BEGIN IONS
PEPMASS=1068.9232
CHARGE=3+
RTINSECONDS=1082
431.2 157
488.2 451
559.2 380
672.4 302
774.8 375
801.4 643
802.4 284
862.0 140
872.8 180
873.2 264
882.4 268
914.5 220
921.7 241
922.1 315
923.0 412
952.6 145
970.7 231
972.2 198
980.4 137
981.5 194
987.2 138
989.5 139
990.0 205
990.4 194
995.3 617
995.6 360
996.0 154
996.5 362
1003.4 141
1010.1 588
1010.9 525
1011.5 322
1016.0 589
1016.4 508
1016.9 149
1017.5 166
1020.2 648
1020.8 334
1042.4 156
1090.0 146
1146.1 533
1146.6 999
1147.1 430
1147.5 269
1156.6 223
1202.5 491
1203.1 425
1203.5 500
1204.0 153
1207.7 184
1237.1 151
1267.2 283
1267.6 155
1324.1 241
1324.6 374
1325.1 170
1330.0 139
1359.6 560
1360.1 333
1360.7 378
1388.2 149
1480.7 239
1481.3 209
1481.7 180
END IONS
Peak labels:
431.2  y4
488.2  y5
559.2  y6
672.4  y7
801.4  y8
914.5  y9
1156.6  y11
1016.4  b8
990.0  b17^2
1090.0  b19^2
1146.6  b20^2
1202.5  b21^2
1267.2  b22^2
1324.1  b23^2
1359.6  b24^2
1480.7  b27^2
1388.2  y27^2 or b25^2
802.4  y8 iso1
Top hit: [TMT6plex]-ISVGAPVYMAAVIEYLAAEILELAGNAAR 0.75; or [TMT6plex]-IGVGAPVYMAAVLEYLTAEILELAGNAAR 0.15
Precursor neutral mass: 3203.748 Da

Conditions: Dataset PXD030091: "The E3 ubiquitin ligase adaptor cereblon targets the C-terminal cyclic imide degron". The study's record names Homo sapiens and Bos taurus. enzyme=trypsin. The instrument was Orbitrap Fusion Lumos, and the fragmentation method was CID. Fragment m/z values are accurate only to about 0.5.